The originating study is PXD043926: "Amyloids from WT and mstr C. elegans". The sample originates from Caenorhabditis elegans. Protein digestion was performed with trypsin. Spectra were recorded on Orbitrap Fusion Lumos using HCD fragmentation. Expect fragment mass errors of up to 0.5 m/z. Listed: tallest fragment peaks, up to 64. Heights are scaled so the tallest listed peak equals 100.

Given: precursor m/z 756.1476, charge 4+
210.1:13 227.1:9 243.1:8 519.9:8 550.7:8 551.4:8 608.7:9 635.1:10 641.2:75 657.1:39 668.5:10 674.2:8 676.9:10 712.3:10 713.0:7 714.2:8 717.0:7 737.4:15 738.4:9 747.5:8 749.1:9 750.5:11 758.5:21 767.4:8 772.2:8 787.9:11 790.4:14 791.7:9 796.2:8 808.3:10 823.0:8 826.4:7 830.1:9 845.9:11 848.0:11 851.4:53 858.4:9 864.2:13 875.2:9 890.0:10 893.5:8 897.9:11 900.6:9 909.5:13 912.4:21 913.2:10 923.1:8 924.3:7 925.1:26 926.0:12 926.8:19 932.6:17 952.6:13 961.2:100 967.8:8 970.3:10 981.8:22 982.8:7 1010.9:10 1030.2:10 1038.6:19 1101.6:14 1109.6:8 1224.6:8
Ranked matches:
* ILQNYEIKVPPFGVAQDAETAFSEAKR (confidence 99%)
Monoisotopic mass: 3020.5607 Da | Precursor error: +0.2 ppm | Matched intensity: 46% | Bond coverage: 17 of 26 | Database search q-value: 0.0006 | Protein match: Succinate--CoA ligase [ADP-forming] subunit beta, mitochondrial (suca-1, P53588) | Taxon: Caenorhabditis elegans | Measured neutral mass: 3020.561 Da | Order not fixed by the main ion series: N4-I7, F12-G13, F22-R27
Peak annotations: 227.1 [b2]; 519.9 [y9(2+)]; 551.4 [b9(2+)]; 641.2 [y18(3+)]; 674.2 [y19(3+)]; 676.9 [y12(2+)]; 712.3 [y13(2+)]; 717.0 [y20(3+)]; 737.4 [y6]; 738.4 [y6 M+1]; 750.5 [b13(2+)]; 790.4 [y15(2+) or y7-18]; 808.3 [y7]; 826.4 [b15-18(2+)]; 864.2 [y16(2+)]; 890.0 [y24(3+)]; 909.5 [y8]; 912.4 [y17(2+)]; 961.2 [y18(2+)]; 970.3 [y26(3+)]; 1010.9 [y19(2+)]; 1038.6 [y9]; 1101.6 [b9]; 1109.6 [y10]; 1224.6 [y11]